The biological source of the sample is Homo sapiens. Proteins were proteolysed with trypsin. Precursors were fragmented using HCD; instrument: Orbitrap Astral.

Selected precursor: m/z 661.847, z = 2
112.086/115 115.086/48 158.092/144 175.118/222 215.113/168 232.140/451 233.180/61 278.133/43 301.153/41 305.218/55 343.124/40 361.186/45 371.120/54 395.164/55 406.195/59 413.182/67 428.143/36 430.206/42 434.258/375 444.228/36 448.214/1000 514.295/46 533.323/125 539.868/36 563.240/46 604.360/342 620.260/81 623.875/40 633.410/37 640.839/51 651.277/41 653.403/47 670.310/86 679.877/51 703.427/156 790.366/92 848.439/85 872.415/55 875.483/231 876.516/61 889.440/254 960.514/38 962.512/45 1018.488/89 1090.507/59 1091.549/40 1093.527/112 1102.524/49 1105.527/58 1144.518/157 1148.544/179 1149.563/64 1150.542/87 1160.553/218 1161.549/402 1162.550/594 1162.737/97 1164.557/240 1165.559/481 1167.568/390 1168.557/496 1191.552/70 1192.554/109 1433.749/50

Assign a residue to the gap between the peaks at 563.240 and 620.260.
They sit 57.020 apart, and that matches glycine (G) (residue mass 57.021).

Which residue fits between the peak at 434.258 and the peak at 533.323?
Spacing 99.065 -> valine (V), residue mass 99.068.

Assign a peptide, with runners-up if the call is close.
[TMTpro]-EVAVGDSEGR
Probability correct: 99%

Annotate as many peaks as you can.
175.118 y1, 232.140 y2, 361.186 y3, 448.214 y4, 563.240 y5, 620.260 y6, 790.366 y8, 889.440 y9, 434.258 b1, 533.323 b2, 604.360 b3, 703.427 b4, 875.483 b6, 962.512 b7, 1091.549 b8, 158.092 y1-NH3, 215.113 y2-NH3, 430.206 y4-H2O, 872.415 y9-NH3, 112.086 immonium R-NH3